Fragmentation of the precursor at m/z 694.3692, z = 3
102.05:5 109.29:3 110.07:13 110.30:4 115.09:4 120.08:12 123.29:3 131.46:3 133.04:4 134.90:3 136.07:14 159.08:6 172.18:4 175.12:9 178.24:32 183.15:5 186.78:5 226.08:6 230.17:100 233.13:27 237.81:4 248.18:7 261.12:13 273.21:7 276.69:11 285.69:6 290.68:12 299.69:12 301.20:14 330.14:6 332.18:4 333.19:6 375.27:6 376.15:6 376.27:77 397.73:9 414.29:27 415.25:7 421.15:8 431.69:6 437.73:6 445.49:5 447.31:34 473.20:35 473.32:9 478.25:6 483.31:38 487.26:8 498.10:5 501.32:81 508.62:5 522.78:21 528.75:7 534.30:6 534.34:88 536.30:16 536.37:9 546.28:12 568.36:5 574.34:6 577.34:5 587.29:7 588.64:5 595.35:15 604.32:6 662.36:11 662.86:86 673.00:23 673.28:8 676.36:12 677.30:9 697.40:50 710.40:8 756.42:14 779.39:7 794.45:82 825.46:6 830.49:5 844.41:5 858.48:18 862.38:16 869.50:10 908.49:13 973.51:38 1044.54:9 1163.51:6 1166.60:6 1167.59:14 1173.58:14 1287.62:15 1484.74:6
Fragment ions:
230.17  cleaved tag
534.34  y3
794.45  y5
501.32  b3
376.27  y1
697.40  y4
973.51  b7
483.31  b3-H2O
473.20  int(PPYD)
447.31  y2
414.29  b2
233.13  int(PY-CO)
858.48  b6
1287.62  b10
1173.58  b9
136.07  imm(Y)
301.20  b1
908.49  y6
261.12  int(PY)
1044.54  b8
397.73  y5^2+
473.32  a3
673.28  int(PPYDAE)
273.21  a1
159.08  int(SA)
376.15  int(PYD)
830.49  a6
102.05  imm(E)
ID: (tmt)-ALSPPYDAENPYSAK(tmt)
Posterior probability: 99%
Competing matches: none close
Calculated monoisotopic mass: 2080.0883 Da; Error: -1.2 ppm; Intensity explained: 58%; Organism: Felis catus; Precursor neutral mass: 2080.086 Da; Order taken from the database: P4-Y6

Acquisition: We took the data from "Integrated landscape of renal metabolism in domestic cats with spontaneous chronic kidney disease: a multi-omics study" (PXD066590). Material from Felis catus was analysed. Enzyme used for proteolysis: trypsin. MS used: Orbitrap Fusion Lumos.